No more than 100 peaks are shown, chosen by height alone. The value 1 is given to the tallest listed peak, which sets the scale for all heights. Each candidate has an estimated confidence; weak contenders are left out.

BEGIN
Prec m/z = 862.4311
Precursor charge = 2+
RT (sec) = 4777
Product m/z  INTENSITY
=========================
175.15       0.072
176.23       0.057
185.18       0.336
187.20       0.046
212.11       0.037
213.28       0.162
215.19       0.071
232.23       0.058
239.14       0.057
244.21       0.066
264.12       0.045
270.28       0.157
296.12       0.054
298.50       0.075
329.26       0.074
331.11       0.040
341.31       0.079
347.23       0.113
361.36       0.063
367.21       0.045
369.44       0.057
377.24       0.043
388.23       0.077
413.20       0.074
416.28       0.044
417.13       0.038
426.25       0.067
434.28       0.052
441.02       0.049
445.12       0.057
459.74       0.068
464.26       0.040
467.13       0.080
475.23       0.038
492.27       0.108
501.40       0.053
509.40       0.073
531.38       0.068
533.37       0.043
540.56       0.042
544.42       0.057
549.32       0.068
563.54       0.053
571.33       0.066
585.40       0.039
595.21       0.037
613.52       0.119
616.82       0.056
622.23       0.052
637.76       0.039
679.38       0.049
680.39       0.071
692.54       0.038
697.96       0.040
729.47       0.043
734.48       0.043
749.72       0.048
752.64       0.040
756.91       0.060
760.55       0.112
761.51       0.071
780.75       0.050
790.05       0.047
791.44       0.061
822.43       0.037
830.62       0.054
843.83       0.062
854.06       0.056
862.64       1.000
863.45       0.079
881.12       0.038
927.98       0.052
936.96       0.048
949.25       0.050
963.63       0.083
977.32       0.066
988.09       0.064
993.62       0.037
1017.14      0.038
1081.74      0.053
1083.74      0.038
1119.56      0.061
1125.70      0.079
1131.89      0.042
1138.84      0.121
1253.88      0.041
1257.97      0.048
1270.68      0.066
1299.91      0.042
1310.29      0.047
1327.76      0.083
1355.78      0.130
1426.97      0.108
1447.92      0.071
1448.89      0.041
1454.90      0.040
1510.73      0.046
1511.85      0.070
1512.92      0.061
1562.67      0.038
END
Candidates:
1. LVGVDDYSDFPAQVAK	90%
Share of listed intensity explained: 22%
Bond coverage: 6 of 15
From protein: Iron ABC transporter, periplasmic substrate-binding protein, putative (DR_2588, Q9RRA6)
Organism: Deinococcus radiodurans
Fragment matches: 613.52 y6, 760.55 y7, 1125.70 y10, 563.54 y10 2+, 1355.78 y12, 1454.90 y13, 1511.85 y14, 213.28 b2, 270.28 b3, 369.44 b4, 185.18 a2, 341.31 a4, 571.33 a6, 734.48 a7, 761.51 y7 isotope, 1512.92 y14 isotope

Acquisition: The digest was prepared with trypsin. Peptides were fragmented with HCD. Expect fragment mass errors of up to 0.5 m/z.